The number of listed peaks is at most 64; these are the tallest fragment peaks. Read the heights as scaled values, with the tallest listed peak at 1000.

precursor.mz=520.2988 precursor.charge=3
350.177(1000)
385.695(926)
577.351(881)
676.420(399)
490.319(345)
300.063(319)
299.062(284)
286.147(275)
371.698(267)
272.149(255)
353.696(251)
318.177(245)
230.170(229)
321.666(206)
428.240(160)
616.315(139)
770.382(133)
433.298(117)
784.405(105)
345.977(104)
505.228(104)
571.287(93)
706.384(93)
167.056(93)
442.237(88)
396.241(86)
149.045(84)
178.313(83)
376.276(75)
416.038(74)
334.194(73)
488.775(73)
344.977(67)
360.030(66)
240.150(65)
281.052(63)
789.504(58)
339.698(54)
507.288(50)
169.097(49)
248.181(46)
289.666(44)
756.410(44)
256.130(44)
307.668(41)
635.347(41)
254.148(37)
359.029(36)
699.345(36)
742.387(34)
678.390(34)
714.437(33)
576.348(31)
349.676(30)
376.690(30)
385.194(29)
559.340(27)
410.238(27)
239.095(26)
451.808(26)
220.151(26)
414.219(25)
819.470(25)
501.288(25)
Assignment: [+229.1629]-M[+15.9949]GHAGAIVSGGK[+229.1629] 0.99
Modifications: a TMT 6/10/11-plex tag on the N-terminus, oxidation on M1 and a TMT 6/10/11-plex tag on K12
Formula: C61[13C]8H117N17[15N]2O19S
Monoisotopic mass: 1557.8703 Da
Explained intensity: 58%
Bond coverage: 9 of 11
Neutral mass: 1557.875 Da
Residues whose order the peaks leave open: M1-H3
Ions assigned:
350.177(1000) [b5^2]
385.695(926) [b6^2]
577.351(881) [y4]
676.420(399) [y5]
490.319(345) [y3]
300.063(319) [?]
299.062(284) [?]
286.147(275) [b3^2]
371.698(267) [?]
272.149(255) [?]
353.696(251) [?]
318.177(245) [?]
230.170(229) [cleaved tag]
321.666(206) [b4^2]
428.240(160) [?]
616.315(139) [?]
770.382(133) [b6]
433.298(117) [y2]
784.405(105) [?]
345.977(104) [?]
505.228(104) [?]
571.287(93) [b3]
706.384(93) [b6-CH4SO]
167.056(93) [?]
442.237(88) [b7^2]
396.241(86) [?]
149.045(84) [?]
178.313(83) [?]
376.276(75) [y1]
416.038(74) [?]
334.194(73) [?]
488.775(73) [?]
344.977(67) [?]
360.030(66) [?]
240.150(65) [?]
281.052(63) [?]
789.504(58) [y6]
339.698(54) [?]
507.288(50) [b3-CH4SO]
169.097(49) [?]
248.181(46) [?]
289.666(44) [?]
756.410(44) [?]
256.130(44) [?]
307.668(41) [?]
635.347(41) [b5-CH4SO]
254.148(37) [?]
359.029(36) [?]
699.345(36) [b5]
742.387(34) [a6]
678.390(34) [?]
714.437(33) [?]
576.348(31) [?]
349.676(30) [?]
376.690(30) [b6-H2O^2]
385.194(29) [?]
559.340(27) [y4-H2O]
410.238(27) [?]
239.095(26) [?]
451.808(26) [?]
220.151(26) [?]
414.219(25) [?]
819.470(25) [b7-CH4SO]
501.288(25) [?]

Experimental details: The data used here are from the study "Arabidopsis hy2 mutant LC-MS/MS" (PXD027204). The analysed material came from Arabidopsis thaliana. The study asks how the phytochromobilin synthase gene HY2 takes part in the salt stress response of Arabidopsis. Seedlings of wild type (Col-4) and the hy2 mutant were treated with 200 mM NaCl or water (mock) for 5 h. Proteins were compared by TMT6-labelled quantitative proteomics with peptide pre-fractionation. Conditions of this sample: strain: Col-4; material: seedlings; genotype: wild type; medium: half-strength Murashige and Skoog, 1% sucrose, agar; fraction: 5. Protein cleavage by trypsin. MS2 spectra: HCD, acquired on Orbitrap Fusion Lumos.